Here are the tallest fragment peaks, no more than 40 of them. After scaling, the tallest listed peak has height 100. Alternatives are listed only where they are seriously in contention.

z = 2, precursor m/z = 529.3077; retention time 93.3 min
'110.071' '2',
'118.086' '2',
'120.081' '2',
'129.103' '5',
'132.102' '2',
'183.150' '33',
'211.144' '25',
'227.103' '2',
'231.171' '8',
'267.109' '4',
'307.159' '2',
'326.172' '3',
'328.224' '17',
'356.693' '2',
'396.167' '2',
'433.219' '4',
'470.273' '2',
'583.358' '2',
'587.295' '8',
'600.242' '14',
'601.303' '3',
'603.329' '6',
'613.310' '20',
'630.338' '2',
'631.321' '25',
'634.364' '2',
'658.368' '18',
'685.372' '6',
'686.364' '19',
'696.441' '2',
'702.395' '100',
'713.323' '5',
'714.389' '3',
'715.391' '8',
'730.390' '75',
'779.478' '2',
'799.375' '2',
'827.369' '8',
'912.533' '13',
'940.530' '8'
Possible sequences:
1. REFPTVPLV 99%
Modified residues: none
Elemental formula: C50H80N12O13
Theoretical neutral mass: 1056.5968 Da
Bonds covered: 5 of 8
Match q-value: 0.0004
Protein: UTP--glucose-1-phosphate uridylyltransferase (UGP2, Q16851)
Position in protein: 422-430
Precursor neutral mass: 1056.601 Da
Residues the ladder does not order: R1-F3, P4-T5
Identified fragments: 118.086 y1; 120.081 immonium F; 231.171 y2; 307.159 b5-H2O++; 328.224 y3; 356.693 b6-H2O++; 433.219 b3; 603.329 a5; 613.310 b5-H2O; 631.321 b5; 702.395 a6; 730.390 b6; 912.533 a8; 940.530 b8

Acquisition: Sample: Homo sapiens. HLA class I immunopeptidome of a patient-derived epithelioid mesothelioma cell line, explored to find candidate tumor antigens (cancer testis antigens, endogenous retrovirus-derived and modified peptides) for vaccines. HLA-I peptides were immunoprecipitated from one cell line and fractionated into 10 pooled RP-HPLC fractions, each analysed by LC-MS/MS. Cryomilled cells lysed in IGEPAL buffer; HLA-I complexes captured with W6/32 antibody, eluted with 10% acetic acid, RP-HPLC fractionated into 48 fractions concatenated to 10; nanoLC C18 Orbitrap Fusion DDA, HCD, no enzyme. Note that the peptides were measured with no protease digestion. Measurements were performed with Orbitrap Fusion as the instrument.